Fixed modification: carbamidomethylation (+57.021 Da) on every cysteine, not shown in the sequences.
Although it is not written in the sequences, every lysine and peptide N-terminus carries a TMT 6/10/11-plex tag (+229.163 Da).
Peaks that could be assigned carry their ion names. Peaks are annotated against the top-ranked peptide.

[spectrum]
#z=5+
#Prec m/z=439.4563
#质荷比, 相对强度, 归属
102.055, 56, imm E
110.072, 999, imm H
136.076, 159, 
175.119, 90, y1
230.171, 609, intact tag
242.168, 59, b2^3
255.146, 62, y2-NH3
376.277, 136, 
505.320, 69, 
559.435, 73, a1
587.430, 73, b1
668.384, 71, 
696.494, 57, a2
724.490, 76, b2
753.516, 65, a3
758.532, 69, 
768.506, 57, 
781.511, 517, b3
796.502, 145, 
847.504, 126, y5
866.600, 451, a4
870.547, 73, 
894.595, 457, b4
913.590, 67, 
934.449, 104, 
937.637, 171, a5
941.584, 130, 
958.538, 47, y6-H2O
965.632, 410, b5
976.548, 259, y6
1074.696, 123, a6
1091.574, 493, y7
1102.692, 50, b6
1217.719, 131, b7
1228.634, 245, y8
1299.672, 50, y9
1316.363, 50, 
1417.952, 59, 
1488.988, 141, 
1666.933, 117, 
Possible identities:
- KHGLAHDEMKSPR - near certain
Formula: C87[13C]12H164N25[15N]3O25S
Precursor mass error: -0.3 ppm
Bonds covered: 9 of 12
Protein: Thyroid hormone receptor-associated protein 3 (THRAP3, Q9Y2W1)
Position in protein: 688-700
Species: Homo sapiens
Order not shown by the fragments: M9-P12

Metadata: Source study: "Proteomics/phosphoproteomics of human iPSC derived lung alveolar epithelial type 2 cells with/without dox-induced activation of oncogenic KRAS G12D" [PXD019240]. The biological material was derived from Homo sapiens. Conditions of this sample: strain: iPSC line with NKX2-1 GFP and SFTPC tdTomato reporters; material: iPSC-derived alveolar epithelial type 2 cells; genotype: doxycycline-inducible KRAS G12D in AAVS1; extract: whole proteome; tmt mix: doxycycline vs vehicle. Digestion enzyme: trypsin. Recorded on Q Exactive HF-X. Multiply charged fragments may be listed at their singly charged m/z, since the data were charge-deconvoluted.